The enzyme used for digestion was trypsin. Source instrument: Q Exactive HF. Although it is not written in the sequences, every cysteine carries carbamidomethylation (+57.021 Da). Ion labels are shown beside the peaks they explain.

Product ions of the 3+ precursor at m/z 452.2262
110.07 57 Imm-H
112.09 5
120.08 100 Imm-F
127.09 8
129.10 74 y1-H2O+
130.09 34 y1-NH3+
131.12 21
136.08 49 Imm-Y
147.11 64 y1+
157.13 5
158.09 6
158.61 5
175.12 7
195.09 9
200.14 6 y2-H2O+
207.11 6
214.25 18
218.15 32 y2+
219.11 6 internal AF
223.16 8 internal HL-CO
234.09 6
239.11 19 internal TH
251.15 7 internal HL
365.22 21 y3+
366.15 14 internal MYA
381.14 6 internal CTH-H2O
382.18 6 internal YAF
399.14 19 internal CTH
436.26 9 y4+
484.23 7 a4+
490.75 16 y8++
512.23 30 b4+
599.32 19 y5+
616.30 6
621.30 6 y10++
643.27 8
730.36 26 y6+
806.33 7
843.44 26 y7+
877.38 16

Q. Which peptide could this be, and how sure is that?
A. LCTHLMYAFAK, 0.99

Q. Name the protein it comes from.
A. Chitinase (DPMN_170692, A0A9D4DZV5), residues 60 to 70.

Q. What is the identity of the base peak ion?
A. The peak at m/z 120.08 belongs to Imm-F, i.e. the immonium ion of phenylalanine.

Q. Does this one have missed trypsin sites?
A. No.